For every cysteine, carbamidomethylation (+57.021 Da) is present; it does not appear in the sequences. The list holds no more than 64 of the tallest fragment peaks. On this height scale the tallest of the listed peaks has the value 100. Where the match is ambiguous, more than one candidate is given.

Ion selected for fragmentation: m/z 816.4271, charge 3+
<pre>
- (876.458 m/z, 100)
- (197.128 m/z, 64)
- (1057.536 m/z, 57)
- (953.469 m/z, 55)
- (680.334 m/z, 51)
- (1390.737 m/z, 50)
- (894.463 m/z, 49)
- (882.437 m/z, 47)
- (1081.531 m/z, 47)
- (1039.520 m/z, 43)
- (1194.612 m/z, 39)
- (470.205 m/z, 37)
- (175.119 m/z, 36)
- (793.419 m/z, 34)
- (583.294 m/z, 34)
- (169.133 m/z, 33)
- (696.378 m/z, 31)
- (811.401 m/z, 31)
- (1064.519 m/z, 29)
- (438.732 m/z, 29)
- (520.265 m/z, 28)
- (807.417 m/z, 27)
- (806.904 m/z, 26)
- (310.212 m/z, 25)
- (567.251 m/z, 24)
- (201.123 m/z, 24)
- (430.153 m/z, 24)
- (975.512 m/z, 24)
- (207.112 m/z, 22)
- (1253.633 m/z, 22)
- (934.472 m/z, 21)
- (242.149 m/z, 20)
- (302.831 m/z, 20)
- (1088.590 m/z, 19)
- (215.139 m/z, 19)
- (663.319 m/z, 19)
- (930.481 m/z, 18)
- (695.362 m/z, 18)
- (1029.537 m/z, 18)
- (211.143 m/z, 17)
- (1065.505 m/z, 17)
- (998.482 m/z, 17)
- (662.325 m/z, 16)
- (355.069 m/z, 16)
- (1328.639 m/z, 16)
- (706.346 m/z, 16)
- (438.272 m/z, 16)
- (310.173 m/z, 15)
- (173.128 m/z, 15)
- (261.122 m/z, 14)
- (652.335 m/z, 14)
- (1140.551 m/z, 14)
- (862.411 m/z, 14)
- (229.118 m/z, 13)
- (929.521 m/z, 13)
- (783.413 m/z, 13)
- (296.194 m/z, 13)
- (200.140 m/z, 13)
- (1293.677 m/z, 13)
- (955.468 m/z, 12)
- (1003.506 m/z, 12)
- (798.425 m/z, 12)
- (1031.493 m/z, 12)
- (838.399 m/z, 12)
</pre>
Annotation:
- 310.173: y2
- 470.205: y3
- 583.294: y4
- 696.378: y5
- 811.401: y6
- 882.437: y7
- 953.469: y8
- 1081.531: y9
- 1194.612: y10
- 1293.677: y11
- 1390.737: y12
- 567.251: b6
- 680.334: b7
- 793.419: b8
- 894.463: b9
- 1057.536: b10
- 1253.633: b12
- 783.413: b15++
- 876.458: b17++
- 1064.519: y9-NH3
- 662.325: b7-H2O
- 438.732: b9-H2O++
- 1039.520: b10-H2O
- 520.265: b10-H2O++
- 652.335: a7
- 1029.537: a10
- 169.133: internal PV-CO
- 173.128: internal TV-CO
- 197.128: internal PV
- 201.123: internal TV
- 215.139: internal LT
- 229.118: internal DI
- 242.149: internal LQ
- 261.122: internal YP
- 310.212: internal PVL
- 438.272: internal PVLQ
Peptide call: HDGTVGLLTYPVLQAADILCYK (99%)
Elemental formula: C111H175N27O33S; Theoretical neutral mass: 2446.2566 Da; Bonds covered: 15 of 21; Protein: Tryptophan--tRNA ligase, mitochondrial (Wars2, Q9CYK1); Organism: Mus musculus; Neutral mass: 2446.259 Da

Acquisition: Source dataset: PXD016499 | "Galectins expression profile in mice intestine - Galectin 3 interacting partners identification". The biological material was derived from Mus musculus. The sample: strain: C57BL/6; material: jejunum enterocytes. The protein sample was treated with trypsin for digestion. The technique used to fragment the peptides was HCD.